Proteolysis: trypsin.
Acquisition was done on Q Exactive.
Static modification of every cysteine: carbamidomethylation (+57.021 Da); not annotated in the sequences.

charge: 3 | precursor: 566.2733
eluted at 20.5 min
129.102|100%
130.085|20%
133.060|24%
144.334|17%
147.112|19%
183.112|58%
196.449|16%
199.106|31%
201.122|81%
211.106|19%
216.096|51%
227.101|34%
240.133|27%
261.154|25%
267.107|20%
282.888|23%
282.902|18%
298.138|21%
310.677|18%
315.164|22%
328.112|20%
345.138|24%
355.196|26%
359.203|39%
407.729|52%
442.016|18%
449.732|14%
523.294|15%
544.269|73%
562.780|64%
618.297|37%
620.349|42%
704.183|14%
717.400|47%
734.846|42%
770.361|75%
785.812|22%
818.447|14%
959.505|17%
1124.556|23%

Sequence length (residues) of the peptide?
The peptide has 15 residues.

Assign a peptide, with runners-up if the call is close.
EVSQEPEKPEPGENK (0.99)

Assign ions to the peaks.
[(129.10, "y1-H2O"), (201.12, "a2"), (770.36, "y7"), (544.27, "y5"), (562.78, "y10++"), (734.85, "y13++"), (618.30, "y11-H2O++"), (355.20, "internal-PEK"), (261.15, "y2"), (345.14, "internal-SQE"), (1124.56, "y10"), (315.16, "internal-VSQ"), (298.14, "b3-H2O"), (130.09, "y1-NH3"), (147.11, "y1"), (211.11, "b2-H2O"), (449.73, "y8++")]

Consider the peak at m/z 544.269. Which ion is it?
mz=544.269; ion=y5; description=the last 5 residues (PGENK), charge 1+